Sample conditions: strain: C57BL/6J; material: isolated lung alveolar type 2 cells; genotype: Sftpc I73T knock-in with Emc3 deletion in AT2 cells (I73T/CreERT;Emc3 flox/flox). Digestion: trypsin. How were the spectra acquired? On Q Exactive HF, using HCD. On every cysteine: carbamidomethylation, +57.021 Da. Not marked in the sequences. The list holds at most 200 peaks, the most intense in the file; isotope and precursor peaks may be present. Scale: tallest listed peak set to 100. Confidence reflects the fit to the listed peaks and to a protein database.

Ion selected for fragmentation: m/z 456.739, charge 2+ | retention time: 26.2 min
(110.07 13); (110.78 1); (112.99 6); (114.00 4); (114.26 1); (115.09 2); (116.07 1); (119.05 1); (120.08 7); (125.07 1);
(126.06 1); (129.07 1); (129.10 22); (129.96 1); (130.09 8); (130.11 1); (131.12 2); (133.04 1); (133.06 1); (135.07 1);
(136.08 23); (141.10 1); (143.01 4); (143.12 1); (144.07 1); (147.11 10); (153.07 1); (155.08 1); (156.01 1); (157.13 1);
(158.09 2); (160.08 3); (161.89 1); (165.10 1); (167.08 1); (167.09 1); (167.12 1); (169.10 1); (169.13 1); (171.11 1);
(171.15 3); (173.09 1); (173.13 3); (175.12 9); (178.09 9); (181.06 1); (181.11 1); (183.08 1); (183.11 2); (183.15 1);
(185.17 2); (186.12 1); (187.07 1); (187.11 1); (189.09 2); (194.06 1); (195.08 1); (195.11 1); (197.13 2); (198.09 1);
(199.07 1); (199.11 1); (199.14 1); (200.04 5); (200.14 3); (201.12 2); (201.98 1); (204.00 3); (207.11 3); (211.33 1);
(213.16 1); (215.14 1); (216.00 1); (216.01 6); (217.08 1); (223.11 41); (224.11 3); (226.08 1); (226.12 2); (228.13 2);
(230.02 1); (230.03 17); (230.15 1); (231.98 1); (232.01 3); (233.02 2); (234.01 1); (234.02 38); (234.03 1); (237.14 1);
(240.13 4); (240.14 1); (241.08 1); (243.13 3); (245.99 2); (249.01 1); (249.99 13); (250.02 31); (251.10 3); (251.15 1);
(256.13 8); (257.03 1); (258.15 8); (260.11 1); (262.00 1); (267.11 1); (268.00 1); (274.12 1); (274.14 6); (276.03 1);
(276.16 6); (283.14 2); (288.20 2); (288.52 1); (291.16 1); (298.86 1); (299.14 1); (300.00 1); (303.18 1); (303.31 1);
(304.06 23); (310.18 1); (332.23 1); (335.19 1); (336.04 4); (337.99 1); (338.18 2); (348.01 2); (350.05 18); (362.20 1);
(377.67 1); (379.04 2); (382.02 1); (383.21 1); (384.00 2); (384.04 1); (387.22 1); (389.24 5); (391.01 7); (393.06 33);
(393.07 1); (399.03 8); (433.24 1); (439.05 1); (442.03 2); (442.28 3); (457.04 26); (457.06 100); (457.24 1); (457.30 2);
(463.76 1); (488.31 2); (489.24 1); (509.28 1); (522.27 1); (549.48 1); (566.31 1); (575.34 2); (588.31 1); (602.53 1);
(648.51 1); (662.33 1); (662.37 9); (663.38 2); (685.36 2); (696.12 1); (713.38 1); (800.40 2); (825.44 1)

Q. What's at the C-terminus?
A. K = lysine.

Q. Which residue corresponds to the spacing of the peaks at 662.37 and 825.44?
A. gap=163.07; residue=tyrosine (Y); residue mass=163.06

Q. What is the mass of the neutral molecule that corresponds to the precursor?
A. Taking the proton mass 1.00728 off the m/z and then multiplying by 2 gives 911.463 Da.

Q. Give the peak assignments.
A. y1 +K at 147.11, y2 +E at 276.16, y3 +I at 389.24, y4 +V at 488.31, y5 +S at 575.34, y6 +S at 662.37, y7 +Y at 825.44, b2 +SY at 251.10, y1-H2O at 129.10, y1-NH3 at 130.09, y2-H2O at 258.15, a2 at 223.11, internal SSV-H2O at 256.13, internal SSV at 274.14, internal SSVI at 387.22, Y immonium at 136.08, y1-H2O 13C at 130.11, a2 13C at 224.11, y6 13C at 663.38

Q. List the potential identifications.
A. SYSSVIEK (prob. 0.99)

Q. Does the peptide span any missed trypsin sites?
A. None.

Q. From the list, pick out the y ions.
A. y1, y2, y3, y4, y5, y6 and y7.